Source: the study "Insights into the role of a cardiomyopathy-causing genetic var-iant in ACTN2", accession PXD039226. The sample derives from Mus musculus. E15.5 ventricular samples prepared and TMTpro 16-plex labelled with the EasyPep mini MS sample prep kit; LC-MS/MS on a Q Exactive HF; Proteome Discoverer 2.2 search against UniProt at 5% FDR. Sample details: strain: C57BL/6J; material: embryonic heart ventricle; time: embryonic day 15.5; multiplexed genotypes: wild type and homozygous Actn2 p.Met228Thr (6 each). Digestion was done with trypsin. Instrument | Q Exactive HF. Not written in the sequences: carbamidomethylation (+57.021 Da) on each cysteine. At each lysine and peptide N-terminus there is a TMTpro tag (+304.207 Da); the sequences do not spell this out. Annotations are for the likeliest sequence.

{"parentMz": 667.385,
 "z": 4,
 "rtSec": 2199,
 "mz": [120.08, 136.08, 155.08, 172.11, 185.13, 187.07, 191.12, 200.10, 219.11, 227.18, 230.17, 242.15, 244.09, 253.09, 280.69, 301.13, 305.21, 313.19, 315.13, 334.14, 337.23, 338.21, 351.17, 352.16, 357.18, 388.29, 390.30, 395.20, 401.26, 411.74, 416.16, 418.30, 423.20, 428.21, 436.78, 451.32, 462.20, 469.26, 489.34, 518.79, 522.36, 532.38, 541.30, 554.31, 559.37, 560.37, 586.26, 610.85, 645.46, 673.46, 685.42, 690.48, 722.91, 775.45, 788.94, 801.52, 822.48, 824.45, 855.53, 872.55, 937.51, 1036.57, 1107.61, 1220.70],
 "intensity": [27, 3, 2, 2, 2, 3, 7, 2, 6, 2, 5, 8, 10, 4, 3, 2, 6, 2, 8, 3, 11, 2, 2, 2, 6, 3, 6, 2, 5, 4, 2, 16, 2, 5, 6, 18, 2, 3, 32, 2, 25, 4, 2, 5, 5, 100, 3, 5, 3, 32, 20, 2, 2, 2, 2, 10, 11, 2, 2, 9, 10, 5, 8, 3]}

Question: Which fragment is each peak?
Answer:
b_3: 560.37
b_4: 673.46
b_2: 489.34
Imm-F: 120.08
y_2: 522.36
y_3: 685.42
y_1: 451.32
b_1: 418.30
y_4: 822.48
y_5: 937.51
int. DQ: 244.09
b_5: 801.52
b_6: 872.55
int. ADQ: 315.13
int. LQ: 242.15
y_7: 1107.61
int. AF-CO: 191.12
int. AF: 219.11
tag ion: 305.21
a_1: 390.30
int. DQL: 357.18
y_6: 1036.57
y_7++: 554.31
int. ADQL: 428.21
y_8++: 610.85
y_4++: 411.74
a_3: 532.38
int. DH: 253.09
int. FAD: 334.14
y_8: 1220.70
Imm-Y: 136.08
y_5++: 469.26
a_4: 645.46
int. AD: 187.07
y_11++: 788.94
int. QA: 200.10
y_12++: 824.45
int. AVDH: 423.20
y_10-NH3++: 722.91
int. AL: 185.13
int. QA-CO: 172.11
y_6++: 518.79
int. VDH: 352.16
int. FADQ: 462.20
int. HY: 301.13
int. DHY: 416.16
int. LI: 227.18
b_6-NH3: 855.53
int. ALQ: 313.19

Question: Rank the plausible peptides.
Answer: IAALQAFADQLIAVDHYAK [99%]

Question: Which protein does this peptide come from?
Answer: Spectrin alpha chain, non-erythrocytic 1 (Sptan1, P16546), residues 1501 to 1519.

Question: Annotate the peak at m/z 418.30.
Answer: The m/z 418.30 peak is b_1, meaning the first residue (I), charge 1+.